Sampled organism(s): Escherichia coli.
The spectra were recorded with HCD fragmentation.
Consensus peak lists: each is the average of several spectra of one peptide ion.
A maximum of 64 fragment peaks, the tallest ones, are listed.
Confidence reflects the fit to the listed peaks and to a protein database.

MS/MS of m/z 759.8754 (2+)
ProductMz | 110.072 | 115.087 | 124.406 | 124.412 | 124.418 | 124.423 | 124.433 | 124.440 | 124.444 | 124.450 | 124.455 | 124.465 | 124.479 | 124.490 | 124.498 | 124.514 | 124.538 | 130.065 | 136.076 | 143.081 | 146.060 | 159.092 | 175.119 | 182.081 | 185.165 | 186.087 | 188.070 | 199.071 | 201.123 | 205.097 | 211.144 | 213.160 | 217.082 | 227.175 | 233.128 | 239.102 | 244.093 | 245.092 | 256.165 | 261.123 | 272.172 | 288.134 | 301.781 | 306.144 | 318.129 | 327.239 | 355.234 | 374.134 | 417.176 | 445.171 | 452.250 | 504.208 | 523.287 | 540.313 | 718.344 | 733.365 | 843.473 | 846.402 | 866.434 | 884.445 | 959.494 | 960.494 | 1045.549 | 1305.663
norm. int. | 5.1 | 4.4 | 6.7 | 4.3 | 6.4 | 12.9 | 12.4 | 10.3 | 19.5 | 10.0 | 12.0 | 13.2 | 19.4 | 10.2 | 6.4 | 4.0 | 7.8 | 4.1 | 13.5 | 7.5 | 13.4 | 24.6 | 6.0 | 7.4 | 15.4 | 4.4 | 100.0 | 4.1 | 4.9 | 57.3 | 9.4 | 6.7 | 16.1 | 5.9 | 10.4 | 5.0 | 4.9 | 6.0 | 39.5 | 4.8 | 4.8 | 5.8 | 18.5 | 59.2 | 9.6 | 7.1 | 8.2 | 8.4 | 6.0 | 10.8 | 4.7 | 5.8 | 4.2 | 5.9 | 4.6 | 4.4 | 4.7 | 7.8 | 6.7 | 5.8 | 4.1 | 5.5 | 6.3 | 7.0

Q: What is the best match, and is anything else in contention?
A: AALVNADQTLSETW
Posterior probability: 99%

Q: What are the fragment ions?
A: 306.144 -> y2; 205.097 -> y1; 256.165 -> b3; 159.092 -> W immonium; 318.129 -> int SET; 355.234 -> b4; 846.402 -> y7-H2O; 143.081 -> b2; 327.239 -> a4; 866.434 -> b9-H2O; 417.176 -> y3-H2O; 540.313 -> b6; 504.208 -> y4-H2O; 884.445 -> b9; 288.134 -> y2-H2O; 452.250 -> b5-NH3; 718.344 -> y6-H2O; 115.087 -> a2; 523.287 -> b6-NH3

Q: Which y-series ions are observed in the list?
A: y1 and y2.

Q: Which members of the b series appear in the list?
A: b2, b3, b4, b6 and b9.

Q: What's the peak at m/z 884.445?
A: The signal at m/z 884.445 corresponds to b9, namely the first 9 residues (AALVNADQT), charge 1+.

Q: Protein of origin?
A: Glucans biosynthesis protein G (mdoG, P33136), residues 490 to 503.